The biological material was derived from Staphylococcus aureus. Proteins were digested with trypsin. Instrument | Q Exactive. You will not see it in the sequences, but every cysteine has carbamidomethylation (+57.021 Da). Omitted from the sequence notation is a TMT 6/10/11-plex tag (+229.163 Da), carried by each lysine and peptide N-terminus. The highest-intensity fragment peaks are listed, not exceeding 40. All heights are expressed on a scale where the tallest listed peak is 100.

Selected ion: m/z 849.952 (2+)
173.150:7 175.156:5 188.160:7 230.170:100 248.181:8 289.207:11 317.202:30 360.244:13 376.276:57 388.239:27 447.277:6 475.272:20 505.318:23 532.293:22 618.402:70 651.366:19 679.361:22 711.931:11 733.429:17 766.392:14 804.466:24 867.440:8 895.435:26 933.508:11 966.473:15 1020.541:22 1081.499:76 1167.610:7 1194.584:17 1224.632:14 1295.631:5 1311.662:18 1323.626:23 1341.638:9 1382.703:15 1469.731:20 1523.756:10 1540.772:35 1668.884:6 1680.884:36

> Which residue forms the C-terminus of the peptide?
K = lysine.

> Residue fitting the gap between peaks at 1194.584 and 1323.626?
The residue mass of glutamate (E) is 129.043, which matches the gap of 129.042.

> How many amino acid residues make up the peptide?
Number of residues: 12.

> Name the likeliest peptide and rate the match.
SASGFSEADLEK, high

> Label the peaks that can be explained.
whole tag: 230.170
b9: 1081.499
y3: 618.402
y1: 376.276
b1: 317.202
b2: 388.239
b7: 895.435
y5: 804.466
y2: 505.318
b11: 1323.626
b5: 679.361
y7: 1020.541
b4: 532.293
b3: 475.272
a5: 651.366
y10: 1311.662
b10: 1194.584
y4: 733.429
y11: 1382.703
b8: 966.473
y9: 1224.632
b6: 766.392
a2: 360.244
y6: 933.508
a1: 289.207
a7: 867.440
y8: 1167.610
a3: 447.277
a11: 1295.631

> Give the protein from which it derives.
Siderophore biosynthesis protein SbnE (QU38_15190, A0AA40MHS7), residues 154 to 165; number of other genes with the same peptide: 4.